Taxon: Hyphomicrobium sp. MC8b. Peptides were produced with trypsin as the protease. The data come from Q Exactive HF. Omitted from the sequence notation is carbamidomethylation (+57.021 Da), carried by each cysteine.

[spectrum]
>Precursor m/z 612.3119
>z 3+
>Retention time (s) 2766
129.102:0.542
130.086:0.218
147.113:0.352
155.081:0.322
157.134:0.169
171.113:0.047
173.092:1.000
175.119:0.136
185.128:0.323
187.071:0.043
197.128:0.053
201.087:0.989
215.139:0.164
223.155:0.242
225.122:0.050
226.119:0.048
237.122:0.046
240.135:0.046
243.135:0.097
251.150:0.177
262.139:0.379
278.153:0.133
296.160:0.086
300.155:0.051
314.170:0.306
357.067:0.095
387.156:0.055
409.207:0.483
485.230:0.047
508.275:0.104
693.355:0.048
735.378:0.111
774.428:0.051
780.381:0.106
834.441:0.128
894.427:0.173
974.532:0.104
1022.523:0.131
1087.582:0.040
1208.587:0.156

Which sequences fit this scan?
#1 AELAELGEKNSNAVFDK (0.99)

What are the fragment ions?
129.102 -> y1-H2O | 130.086 -> y1-NH3 | 147.113 -> y1 | 157.134 -> int(LA-CO) | 171.113 -> int(LG) | 173.092 -> a2 | 185.128 -> int(LA) | 187.071 -> int(GE) | 201.087 -> b2 | 215.139 -> int(EL-CO) | 225.122 -> int(EL-H2O) | 243.135 -> int(EL) | 262.139 -> y2 | 296.160 -> b3-H2O | 300.155 -> int(ELG) | 314.170 -> b3 | 409.207 -> y3 | 508.275 -> y4 | 693.355 -> y6 | 780.381 -> y7 | 894.427 -> y8 | 1022.523 -> y9 | 1208.587 -> y11